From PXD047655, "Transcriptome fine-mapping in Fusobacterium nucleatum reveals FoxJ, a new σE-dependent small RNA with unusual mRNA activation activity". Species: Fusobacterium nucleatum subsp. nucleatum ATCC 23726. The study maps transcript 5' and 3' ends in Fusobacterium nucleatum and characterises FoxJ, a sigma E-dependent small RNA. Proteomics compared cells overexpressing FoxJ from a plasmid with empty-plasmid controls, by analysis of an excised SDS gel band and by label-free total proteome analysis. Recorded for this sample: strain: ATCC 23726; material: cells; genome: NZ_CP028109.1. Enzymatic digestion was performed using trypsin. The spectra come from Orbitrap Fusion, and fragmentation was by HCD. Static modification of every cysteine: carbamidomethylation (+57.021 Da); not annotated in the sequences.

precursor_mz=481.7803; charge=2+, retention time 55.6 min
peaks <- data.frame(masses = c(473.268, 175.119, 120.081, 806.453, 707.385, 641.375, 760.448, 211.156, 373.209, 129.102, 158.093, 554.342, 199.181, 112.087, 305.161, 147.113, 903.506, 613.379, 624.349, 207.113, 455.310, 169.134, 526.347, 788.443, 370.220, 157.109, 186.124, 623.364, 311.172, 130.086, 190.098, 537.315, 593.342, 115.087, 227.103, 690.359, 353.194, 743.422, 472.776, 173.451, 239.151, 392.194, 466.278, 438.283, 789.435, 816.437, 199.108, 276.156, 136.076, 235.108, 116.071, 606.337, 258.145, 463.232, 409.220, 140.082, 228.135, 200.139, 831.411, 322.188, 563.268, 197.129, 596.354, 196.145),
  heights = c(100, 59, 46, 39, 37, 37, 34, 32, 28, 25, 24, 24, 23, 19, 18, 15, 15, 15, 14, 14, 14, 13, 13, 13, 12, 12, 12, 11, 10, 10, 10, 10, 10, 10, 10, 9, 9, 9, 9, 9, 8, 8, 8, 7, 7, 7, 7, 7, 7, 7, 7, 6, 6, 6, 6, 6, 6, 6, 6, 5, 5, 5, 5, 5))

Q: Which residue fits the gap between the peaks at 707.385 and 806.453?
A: Spacing 99.068 -> valine (V), residue mass 99.068.

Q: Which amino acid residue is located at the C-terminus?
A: Arginine, symbol R.

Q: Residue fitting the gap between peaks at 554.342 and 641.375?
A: Gap of 87.033 observed, consistent with residue mass 87.032 for serine (S).

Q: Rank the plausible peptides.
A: RVNIASFR
Reliability: 99%

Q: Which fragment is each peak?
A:
m/z 473.27: precursor-NH3++
m/z 175.12: y1
m/z 120.08: Imm-F
m/z 806.45: y7
m/z 707.39: y6
m/z 641.38: b6
m/z 760.45: a7
m/z 158.09: y1-NH3
m/z 554.34: b5
m/z 112.09: Imm-R-NH3
m/z 305.16: y2-NH3
m/z 613.38: a6
m/z 624.35: b6-NH3
m/z 207.11: int. SF-CO
m/z 526.35: a5
m/z 788.44: b7
m/z 370.22: b3
m/z 157.11: y1-H2O
m/z 623.36: b6-H2O
m/z 537.32: b5-NH3
m/z 593.34: y5
m/z 690.36: y6-NH3
m/z 353.19: b3-NH3
m/z 472.78: precursor-H2O++
m/z 239.15: b2-NH3
m/z 392.19: y3-NH3
m/z 466.28: b4-NH3
m/z 235.11: int. SF
m/z 463.23: y4-NH3
m/z 409.22: y3
m/z 228.14: int. NI
m/z 200.14: int. NI-CO
m/z 322.19: y2

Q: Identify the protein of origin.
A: Small ribosomal subunit protein uS4 (rpsD, Q8RE43), residues 121 to 128.

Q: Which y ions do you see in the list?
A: y1, y2, y3, y5, y6 and y7.

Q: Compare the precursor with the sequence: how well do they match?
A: +0.3 ppm, based on a calculated m/z of 481.7802.

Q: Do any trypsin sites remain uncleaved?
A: 1, after R1.